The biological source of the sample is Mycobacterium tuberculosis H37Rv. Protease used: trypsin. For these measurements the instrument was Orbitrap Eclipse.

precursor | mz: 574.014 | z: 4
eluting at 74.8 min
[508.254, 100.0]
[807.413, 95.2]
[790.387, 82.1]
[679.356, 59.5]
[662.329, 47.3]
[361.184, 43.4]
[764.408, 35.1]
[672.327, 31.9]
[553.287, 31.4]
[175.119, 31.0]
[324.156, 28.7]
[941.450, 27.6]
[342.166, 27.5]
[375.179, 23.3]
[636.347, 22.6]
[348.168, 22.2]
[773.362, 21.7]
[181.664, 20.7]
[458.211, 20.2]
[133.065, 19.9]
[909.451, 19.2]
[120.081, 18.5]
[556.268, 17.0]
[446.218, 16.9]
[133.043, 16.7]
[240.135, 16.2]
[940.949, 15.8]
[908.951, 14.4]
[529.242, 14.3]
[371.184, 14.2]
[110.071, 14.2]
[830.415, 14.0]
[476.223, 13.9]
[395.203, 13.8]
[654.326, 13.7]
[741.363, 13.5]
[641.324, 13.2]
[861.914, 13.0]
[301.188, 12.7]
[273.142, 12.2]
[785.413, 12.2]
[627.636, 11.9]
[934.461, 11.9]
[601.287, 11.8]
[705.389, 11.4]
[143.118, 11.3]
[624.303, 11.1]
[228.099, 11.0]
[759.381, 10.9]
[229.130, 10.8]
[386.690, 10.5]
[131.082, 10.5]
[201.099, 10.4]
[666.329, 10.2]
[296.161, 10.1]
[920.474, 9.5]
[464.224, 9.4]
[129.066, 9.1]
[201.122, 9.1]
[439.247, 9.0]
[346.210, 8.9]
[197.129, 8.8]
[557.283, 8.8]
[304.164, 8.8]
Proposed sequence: AGVM[+15.9949]TPVSAC[+57.0215]SSGSEAIAHAW[+31.9898]R (40%)
Assigned peaks:
y1 175.119
y3 464.224
y4 601.287
y4+++ 201.099
y6 785.413
b2 129.066
b5 476.223
b7 672.327
b8 759.381
b9 830.415
y2-H2O 375.179
y3-H2O 446.218
y10-H2O++ 556.268
b5-H2O 458.211
b7-H2O 654.326
b8-H2O 741.363
immonium H 110.071
immonium C(cam) 133.043